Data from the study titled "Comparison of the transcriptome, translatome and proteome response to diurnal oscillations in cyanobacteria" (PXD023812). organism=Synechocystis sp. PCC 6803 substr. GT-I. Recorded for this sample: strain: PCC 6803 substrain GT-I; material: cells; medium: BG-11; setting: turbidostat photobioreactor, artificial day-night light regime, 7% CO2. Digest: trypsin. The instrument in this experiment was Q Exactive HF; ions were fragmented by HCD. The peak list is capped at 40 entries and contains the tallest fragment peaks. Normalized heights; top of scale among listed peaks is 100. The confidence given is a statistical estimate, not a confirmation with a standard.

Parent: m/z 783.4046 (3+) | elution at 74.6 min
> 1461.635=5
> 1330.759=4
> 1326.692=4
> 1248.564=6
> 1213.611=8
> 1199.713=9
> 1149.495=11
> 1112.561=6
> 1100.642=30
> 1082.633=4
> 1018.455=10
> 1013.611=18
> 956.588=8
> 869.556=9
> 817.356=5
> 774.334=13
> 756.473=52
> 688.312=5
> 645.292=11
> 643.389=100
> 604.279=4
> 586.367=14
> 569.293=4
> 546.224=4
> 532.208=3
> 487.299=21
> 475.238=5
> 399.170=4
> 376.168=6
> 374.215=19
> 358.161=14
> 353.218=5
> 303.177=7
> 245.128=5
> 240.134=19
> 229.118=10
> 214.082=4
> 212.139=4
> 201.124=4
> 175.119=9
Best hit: LDEMGVEPFMVSGSLLGVLAQR
Confidence: 0.99
Not ruled out: none
Formula: C103H170N26O32S2 | Calculated monoisotopic mass: 2347.1916 Da | Matched intensity: 85% | Species: Synechocystis sp.
Peak assignments: 175.119 is y1 | 201.124 is a2 | 229.118 is b2 | 245.128 is int PF | 303.177 is y2 | 358.161 is b3 | 374.215 is y3 | 376.168 is int PFM | 475.238 is int PFMV | 487.299 is y4 | 546.224 is b5 | 586.367 is y5 | 643.389 is y6 | 645.292 is b6 | 756.473 is y7 | 774.334 is b7 | 869.556 is y8 | 956.588 is y9 | 1013.611 is y10 | 1018.455 is b9 | 1082.633 is y11-H2O | 1100.642 is y11 | 1149.495 is b10 | 1199.713 is y12 | 1248.564 is b11 | 1330.759 is y13 | 1461.635 is b14-H2O